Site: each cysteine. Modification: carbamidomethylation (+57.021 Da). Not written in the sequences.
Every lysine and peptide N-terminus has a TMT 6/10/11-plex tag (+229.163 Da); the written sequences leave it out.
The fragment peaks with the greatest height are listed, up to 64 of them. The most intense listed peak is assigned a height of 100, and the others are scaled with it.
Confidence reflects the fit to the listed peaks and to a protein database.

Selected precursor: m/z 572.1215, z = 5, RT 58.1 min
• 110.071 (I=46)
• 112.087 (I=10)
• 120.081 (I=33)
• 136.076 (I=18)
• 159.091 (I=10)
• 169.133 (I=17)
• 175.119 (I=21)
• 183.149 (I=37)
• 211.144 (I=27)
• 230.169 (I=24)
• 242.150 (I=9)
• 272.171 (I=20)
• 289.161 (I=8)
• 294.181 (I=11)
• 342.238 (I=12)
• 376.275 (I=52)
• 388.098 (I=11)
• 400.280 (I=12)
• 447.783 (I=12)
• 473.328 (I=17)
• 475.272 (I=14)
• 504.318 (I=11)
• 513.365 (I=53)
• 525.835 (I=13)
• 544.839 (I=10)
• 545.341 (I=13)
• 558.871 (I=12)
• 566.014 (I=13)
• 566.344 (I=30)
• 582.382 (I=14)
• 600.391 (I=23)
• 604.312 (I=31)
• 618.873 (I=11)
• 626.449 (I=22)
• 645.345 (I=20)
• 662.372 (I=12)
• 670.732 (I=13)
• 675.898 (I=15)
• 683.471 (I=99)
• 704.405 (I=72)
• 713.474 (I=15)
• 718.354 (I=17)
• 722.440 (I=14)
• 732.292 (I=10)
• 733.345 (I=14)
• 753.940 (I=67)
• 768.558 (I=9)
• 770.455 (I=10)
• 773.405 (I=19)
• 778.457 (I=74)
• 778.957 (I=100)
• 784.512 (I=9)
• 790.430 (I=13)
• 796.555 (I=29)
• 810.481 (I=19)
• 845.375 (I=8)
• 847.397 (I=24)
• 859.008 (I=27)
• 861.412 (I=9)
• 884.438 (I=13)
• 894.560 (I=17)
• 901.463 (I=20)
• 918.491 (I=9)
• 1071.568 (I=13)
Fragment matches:
704.405	y10^2
753.940	y11^2
376.275	y1
604.312	b4
859.008	y13^2
847.397	b6
230.169	whole tag
810.481	y12^2
718.354	b5
894.560	y6
675.898	y9^2
475.272	b3
525.835	y7^2
670.732	y16^3
447.783	y6^2
294.181	internal-PPV
618.873	y8^2
504.318	internal-PPVPL
159.091	Imm-W
112.087	Imm-R-NH3
Leading candidate: SSAENEPPVPLVGNWRPPQPVK
Confidence in the match: secure
Calculated monoisotopic mass: 2855.5700 Da; Mass error: +0.4 ppm; Bonds covered: 13 of 21; Protein's organism: Mus musculus; Observed mass: 2855.571 Da

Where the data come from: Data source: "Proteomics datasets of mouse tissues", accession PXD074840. Origin (species): Mus musculus. Experimental condition: strain: C57BL/6N; sex: male and female mixed in TMT set. Proteins were proteolysed with trypsin. Fragmentation by HCD; spectra measured on Orbitrap Exploris 240.